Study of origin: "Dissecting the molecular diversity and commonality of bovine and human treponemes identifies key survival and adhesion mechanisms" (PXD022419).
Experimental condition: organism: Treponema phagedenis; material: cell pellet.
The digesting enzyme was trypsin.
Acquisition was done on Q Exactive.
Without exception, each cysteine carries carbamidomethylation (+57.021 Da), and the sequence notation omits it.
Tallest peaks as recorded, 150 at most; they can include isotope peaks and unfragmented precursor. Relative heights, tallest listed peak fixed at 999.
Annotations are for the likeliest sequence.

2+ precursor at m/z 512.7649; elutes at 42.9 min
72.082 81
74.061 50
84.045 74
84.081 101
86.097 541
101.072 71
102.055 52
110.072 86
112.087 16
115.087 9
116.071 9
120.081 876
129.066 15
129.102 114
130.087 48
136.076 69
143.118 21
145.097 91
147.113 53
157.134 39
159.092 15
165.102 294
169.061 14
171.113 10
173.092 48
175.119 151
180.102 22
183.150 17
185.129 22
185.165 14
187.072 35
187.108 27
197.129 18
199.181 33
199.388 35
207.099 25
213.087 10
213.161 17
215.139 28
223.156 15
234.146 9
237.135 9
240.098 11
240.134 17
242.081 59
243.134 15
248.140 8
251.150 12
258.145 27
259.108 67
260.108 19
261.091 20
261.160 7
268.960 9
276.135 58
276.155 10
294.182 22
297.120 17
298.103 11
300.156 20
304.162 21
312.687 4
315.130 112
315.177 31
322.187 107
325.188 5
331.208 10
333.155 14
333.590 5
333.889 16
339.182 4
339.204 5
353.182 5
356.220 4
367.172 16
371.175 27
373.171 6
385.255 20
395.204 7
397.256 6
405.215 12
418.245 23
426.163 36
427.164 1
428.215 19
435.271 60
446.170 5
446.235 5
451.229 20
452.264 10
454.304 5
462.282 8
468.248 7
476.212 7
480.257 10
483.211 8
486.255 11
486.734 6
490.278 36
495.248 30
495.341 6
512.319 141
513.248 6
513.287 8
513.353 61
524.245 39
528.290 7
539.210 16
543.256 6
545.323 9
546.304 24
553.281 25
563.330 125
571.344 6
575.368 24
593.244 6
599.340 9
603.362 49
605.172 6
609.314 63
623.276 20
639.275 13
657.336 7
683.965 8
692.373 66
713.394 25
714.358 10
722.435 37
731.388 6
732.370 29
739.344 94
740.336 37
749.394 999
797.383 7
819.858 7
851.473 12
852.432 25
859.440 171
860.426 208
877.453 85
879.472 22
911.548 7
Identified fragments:
ion	m/z
imm. E-H2O	84.045
imm. L/I	86.097
imm. Q	101.072
imm. E	102.055
imm. R-NH3	112.087
imm. F	120.081
internal GE-H2O	169.061
y1	175.119
internal GE	187.072
a2	248.140
b2-NH3	259.108
internal IF	261.160
b2	276.135
internal QGE-H2O	297.120
internal QGE	315.130
y2	322.187
b3	333.155
y3-NH3	418.245
internal GEQI	428.215
y3	435.271
y4-H2O	545.323
y4-NH3	546.304
y4	563.330
y5	692.373
y6-H2O	731.388
y6-NH3	732.370
y6	749.394
y7-H2O	859.440
y7-NH3	860.426
y7	877.453
Top hit: FQGEQIFR
Estimated probability: 0.99
Alternatives: none in contention
PTMs: none
Calculated mass: 1023.5138 Da
Cleavages seen: 7 of 7
Order not fixed by the main ion series: none
Likely interfering peptide: DKEIILLGTAHISK, 3+, precursor 513.31. Ions: y1 147.113, y2 234.146, b3 373.171, b4 486.255, b5 599.340, y7 713.394